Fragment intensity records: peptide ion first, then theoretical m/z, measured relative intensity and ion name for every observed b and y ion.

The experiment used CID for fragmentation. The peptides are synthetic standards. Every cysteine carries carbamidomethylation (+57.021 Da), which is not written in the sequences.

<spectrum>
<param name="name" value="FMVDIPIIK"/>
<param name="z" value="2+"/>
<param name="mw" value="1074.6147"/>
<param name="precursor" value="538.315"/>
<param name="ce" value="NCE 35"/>
<mz>260.197 279.116 373.281 378.185 399.260 464.780 470.334 493.212 583.418 606.296 698.445 703.348 797.513 816.432 928.554 929.516</mz>
<I>0.82 32.74 0.23 8.84 1.82 2.44 10.72 3.56 6.54 5.87 30.52 0.19 100.00 1.14 2.56 4.06</I>
<assignment>"y2" "b2" "y3" "b3" "y7^2" "y8^2" "y4" "b4" "y5" "b5" "y6" "b6" "y7" "b7" "y8" "b8"</assignment>
</spectrum>

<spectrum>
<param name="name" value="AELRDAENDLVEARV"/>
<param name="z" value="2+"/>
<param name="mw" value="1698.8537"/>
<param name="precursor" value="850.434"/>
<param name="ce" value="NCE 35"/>
<mz>274.187 314.171 345.224 393.193 401.227 450.215 458.248 470.272 474.267 558.288 564.270 573.336 585.299 613.804 615.802 656.336 678.326 686.420 693.852 750.394 785.379 899.422 915.489 1014.449 1044.532 1115.569 1127.533 1226.601 1230.596 1355.644 1426.681</mz>
<I>0.27 0.13 9.65 0.15 0.14 0.03 0.14 1.79 2.34 0.25 0.28 1.59 7.62 0.13 0.15 0.60 0.45 28.86 0.97 100.00 5.13 1.37 6.36 28.37 1.52 9.69 2.57 3.98 5.32 14.11 0.99</I>
<assignment>"y2" "b3" "y3" "b7^2" "y7^2" "b8^2" "y8^2" "b4" "y4" "y10^2" "b10^2" "y5" "b5" "b11^2" "y11^2" "b6" "b12^2" "y6" "y12^2" "y13^2" "b7" "b8" "y8" "b9" "y9" "y10" "b10" "b11" "y11" "b12" "b13"</assignment>
</spectrum>

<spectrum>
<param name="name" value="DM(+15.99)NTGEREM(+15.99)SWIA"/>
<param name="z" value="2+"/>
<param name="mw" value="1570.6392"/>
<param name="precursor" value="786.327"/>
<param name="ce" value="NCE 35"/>
<mz>263.070 377.113 389.218 476.250 478.160 519.240 535.182 548.705 592.221 598.274 623.286 655.296 664.224 685.261 728.813 741.803 752.328 820.325 908.429 949.368 1037.472 1094.494 1096.403 1183.435 1195.541 1309.584 1369.515</mz>
<I>0.64 0.68 0.65 0.80 1.40 0.32 0.26 0.72 1.08 1.74 1.05 1.44 1.57 43.36 3.16 100.00 1.66 2.75 2.51 1.81 0.65 2.24 6.06 4.15 0.68 0.71 6.49</I>
<assignment>"b2" "b3" "y3" "y4" "b4" "y8^2" "b5" "b9^2" "b10^2" "y10^2" "y5" "y11^2" "b6" "b11^2" "y12^2" "b12^2" "y6" "b7" "y7" "b8" "y8" "y9" "b9" "b10" "y10" "y11" "b11"</assignment>
</spectrum>

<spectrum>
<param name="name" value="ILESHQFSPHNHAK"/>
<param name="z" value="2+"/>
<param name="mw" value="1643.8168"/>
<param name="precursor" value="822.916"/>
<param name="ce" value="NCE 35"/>
<mz>355.209 356.218 443.250 469.236 469.252 520.264 533.265 580.309 601.794 606.311 645.310 645.815 703.363 708.367 709.832 714.344 749.863 766.374 790.395 855.436 937.464 942.468 1039.521 1065.522 1176.580 1202.581 1289.613 1290.623 1427.682 1498.719</mz>
<I>12.72 1.17 2.15 11.05 11.05 1.56 0.62 19.57 14.49 9.77 49.71 49.71 76.66 41.77 29.93 42.82 72.12 8.80 100.00 36.96 56.88 54.15 6.14 24.34 17.07 11.40 9.65 28.54 3.87 2.01</I>
<assignment>"y3" "b3" "b4" "y8^2" "y4" "b9^2" "y9^2" "b5" "y10^2" "y5" "y11^2" "b11^2" "y6" "b6" "y12^2" "b12^2" "b13^2" "y13^2" "y7" "b7" "y8" "b8" "b9" "y9" "b10" "y10" "y11" "b11" "b12" "b13"</assignment>
</spectrum>

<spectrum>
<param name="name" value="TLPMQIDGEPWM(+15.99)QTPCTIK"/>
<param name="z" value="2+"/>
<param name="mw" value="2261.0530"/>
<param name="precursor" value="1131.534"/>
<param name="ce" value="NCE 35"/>
<mz>361.245 443.232 521.275 571.291 618.328 639.305 684.375 719.376 732.336 799.402 846.392 847.434 856.423 985.466 994.470 1081.010 1082.519 1180.549 1268.598 1277.602 1406.644 1415.633 1463.666 1543.692 1578.693 1644.740 1691.777 1741.792 1819.835 1901.823 1950.876</mz>
<I>1.73 1.07 1.31 2.54 39.92 1.89 6.69 13.01 0.70 7.17 1.68 7.42 2.50 29.64 10.54 3.13 1.75 1.38 4.06 100.00 4.94 4.39 28.74 5.02 24.65 15.52 8.24 0.20 1.00 1.68 0.20</I>
<assignment>"y3" "b4" "y4" "b5" "y5" "y10^2" "b6" "y6" "y12^2" "b7" "y14^2" "y7" "b8" "b9" "y8" "y18^2" "b10" "y9" "b11" "y10" "y11" "b12" "y12" "b13" "y13" "b14" "y14" "b15" "y15" "b16" "y16"</assignment>
</spectrum>

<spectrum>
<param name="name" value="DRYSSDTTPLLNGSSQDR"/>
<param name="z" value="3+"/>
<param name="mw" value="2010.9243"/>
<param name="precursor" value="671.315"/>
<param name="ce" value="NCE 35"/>
<mz>253.122 272.135 290.146 325.149 382.170 413.172 418.204 435.199 438.712 463.696 495.254 505.237 512.223 522.231 543.781 568.765 592.269 594.304 609.263 625.307 644.828 649.290 682.328 702.342 710.839 724.290 754.355 763.333 789.374 797.871 825.337 861.900 876.417 919.414 926.385 989.501 1023.438 1086.554 1136.522 1187.601 1249.606 1363.649</mz>
<I>0.83 3.65 12.21 1.51 9.44 3.23 18.84 1.05 16.15 16.91 2.55 36.25 9.85 4.39 100.00 28.12 27.59 18.70 5.73 98.93 9.19 89.36 20.63 8.58 20.94 8.66 31.05 99.07 9.99 14.95 48.19 40.72 23.95 18.58 90.67 3.87 0.60 25.98 19.60 0.69 5.15 0.18</I>
<assignment>"y4^2" "b2" "y2" "y6^2" "y7^2" "b7^2" "y3" "b3" "y8^2" "b8^2" "y9^2" "y4" "b9^2" "b4" "y10^2" "b10^2" "y5" "y11^2" "b5" "b11^2" "y12^2" "y6" "b12^2" "y13^2" "b13^2" "b6" "b14^2" "y7" "y15^2" "b15^2" "b7" "b16^2" "y8" "b17^2" "b8" "y9" "b9" "y10" "b10" "y11" "b11" "b12"</assignment>
</spectrum>

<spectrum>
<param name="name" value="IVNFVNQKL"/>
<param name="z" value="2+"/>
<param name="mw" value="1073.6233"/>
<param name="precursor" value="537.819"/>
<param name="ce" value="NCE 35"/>
<mz>213.160 260.197 301.187 327.203 388.255 431.743 472.272 474.271 481.277 502.298 573.340 601.367 687.382 748.435 815.441 862.478 943.536 961.547</mz>
<I>27.17 7.32 1.00 16.26 16.59 14.62 35.50 21.00 18.93 36.18 22.83 31.79 3.07 26.17 10.42 100.00 9.03 4.44</I>
<assignment>"b2" "y2" "y5^2" "b3" "y3" "y7^2" "b8^2" "b4" "y8^2" "y4" "b5" "y5" "b6" "y6" "b7" "y7" "b8" "y8"</assignment>
</spectrum>

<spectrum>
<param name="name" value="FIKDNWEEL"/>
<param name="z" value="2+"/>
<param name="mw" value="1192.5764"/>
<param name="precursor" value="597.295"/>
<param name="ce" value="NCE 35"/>
<mz>252.644 261.145 261.160 389.255 390.187 402.706 467.219 467.227 504.282 523.761 531.748 576.266 618.325 690.309 804.404 805.336 933.431 933.446 1046.515 1062.489</mz>
<I>0.04 22.64 22.64 4.09 5.49 0.97 9.61 9.61 3.43 7.36 81.69 4.49 4.88 2.19 18.16 12.16 100.00 100.00 1.86 18.90</I>
<assignment>"b4^2" "y2" "b2" "b3" "y3" "b6^2" "y7^2" "b7^2" "b4" "y8^2" "b8^2" "y4" "b5" "y5" "b6" "y6" "y7" "b7" "y8" "b8"</assignment>
</spectrum>

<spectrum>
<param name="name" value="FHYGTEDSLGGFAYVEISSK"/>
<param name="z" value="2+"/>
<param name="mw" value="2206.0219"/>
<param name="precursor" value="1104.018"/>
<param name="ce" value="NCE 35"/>
<mz>321.177 434.261 448.198 505.219 554.241 563.304 579.295 606.267 656.286 662.372 679.354 691.804 735.310 736.867 773.336 801.388 822.870 825.435 850.337 880.423 887.391 896.472 937.369 943.933 961.955 987.449 1030.484 1030.965 1043.541 1050.453 1107.474 1157.584 1164.496 1270.668 1311.564 1357.700 1382.601 1472.727 1545.664 1601.769 1644.733 1702.817 1759.839 1773.776 1886.859 1922.902 1973.892</mz>
<I>4.43 12.55 17.88 2.99 0.34 20.04 0.53 3.88 0.54 19.35 1.02 1.34 14.82 0.45 1.35 0.09 2.86 27.76 35.30 0.85 3.51 29.86 13.26 4.90 24.44 2.16 24.58 24.58 14.43 46.80 1.48 100.00 11.63 24.45 26.20 63.67 33.76 40.11 28.74 19.48 44.56 12.27 57.18 29.71 34.06 84.23 6.10</I>
<assignment>"y3" "y4" "b3" "b4" "b10^2" "y5" "y11^2" "b5" "b12^2" "y6" "y13^2" "b13^2" "b6" "y14^2" "b14^2" "y15^2" "b15^2" "y7" "b7" "y17^2" "b16^2" "y8" "b8" "b17^2" "y18^2" "b18^2" "y19^2" "b19^2" "y9" "b9" "b10" "y11" "b11" "y12" "b12" "y13" "b13" "y14" "b14" "y15" "b15" "y16" "y17" "b16" "b17" "y18" "b18"</assignment>
</spectrum>

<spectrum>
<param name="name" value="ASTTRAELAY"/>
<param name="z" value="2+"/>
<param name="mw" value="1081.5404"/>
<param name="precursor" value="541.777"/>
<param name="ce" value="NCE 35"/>
<mz>159.076 182.081 253.118 259.140 260.124 294.659 359.180 361.172 366.202 412.219 415.722 451.241 462.743 495.245 506.259 517.273 566.282 588.310 717.353 722.383 823.431 830.437 901.474 924.479 1011.511</mz>
<I>0.31 35.35 26.66 0.13 0.16 0.15 0.31 0.28 11.98 0.32 16.74 100.00 6.48 3.20 1.00 6.37 2.79 5.90 27.32 2.52 2.33 54.83 89.06 4.06 0.16</I>
<assignment>"b2" "y1" "y2" "b5^2" "b3" "b6^2" "b7^2" "b4" "y3" "y7^2" "b8^2" "b9^2" "y8^2" "y4" "y9^2" "b5" "y5" "b6" "b7" "y6" "y7" "b8" "b9" "y8" "y9"</assignment>
</spectrum>